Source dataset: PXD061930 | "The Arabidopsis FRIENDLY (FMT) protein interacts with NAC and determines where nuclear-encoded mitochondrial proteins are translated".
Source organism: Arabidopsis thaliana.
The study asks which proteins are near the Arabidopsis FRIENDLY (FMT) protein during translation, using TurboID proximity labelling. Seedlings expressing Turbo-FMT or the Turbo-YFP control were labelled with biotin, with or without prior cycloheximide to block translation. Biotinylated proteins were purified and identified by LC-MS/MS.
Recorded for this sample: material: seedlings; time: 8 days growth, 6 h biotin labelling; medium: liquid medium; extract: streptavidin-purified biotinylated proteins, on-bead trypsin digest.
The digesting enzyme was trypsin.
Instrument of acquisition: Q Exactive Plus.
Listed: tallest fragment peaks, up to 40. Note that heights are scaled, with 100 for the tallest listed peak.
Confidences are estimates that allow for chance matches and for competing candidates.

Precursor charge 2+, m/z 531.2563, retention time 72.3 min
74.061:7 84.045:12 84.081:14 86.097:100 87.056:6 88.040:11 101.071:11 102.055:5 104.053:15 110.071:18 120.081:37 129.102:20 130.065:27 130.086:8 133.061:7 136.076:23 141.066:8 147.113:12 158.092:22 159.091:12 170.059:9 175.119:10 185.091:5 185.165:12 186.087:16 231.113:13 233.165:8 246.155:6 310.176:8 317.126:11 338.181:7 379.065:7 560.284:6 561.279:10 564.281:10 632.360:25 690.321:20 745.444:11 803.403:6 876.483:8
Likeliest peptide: [Gln->pyro-Glu]-QFIENHYK 0.99
Modifications: cyclisation to pyroglutamate on the N-terminus
Formula: C50H68N12O14
Monoisotopic mass: 1060.4978 Da
Precursor mass error: +0.2 ppm
Share of listed intensity explained: 55%
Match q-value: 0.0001
Neutral mass: 1060.498 Da
Peak annotations: 84.045 (a1), 84.081 (imm K-NH3), 86.097 (imm L/I), 87.056 (imm N), 101.071 (imm Q), 102.055 (imm E), 110.071 (imm H), 120.081 (imm F), 129.102 (y1-H2O), 130.086 (y1-NH3), 136.076 (imm Y), 147.113 (y1), 231.113 (a2), 310.176 (y2), 561.279 (y4), 690.321 (y5), 803.403 (y6)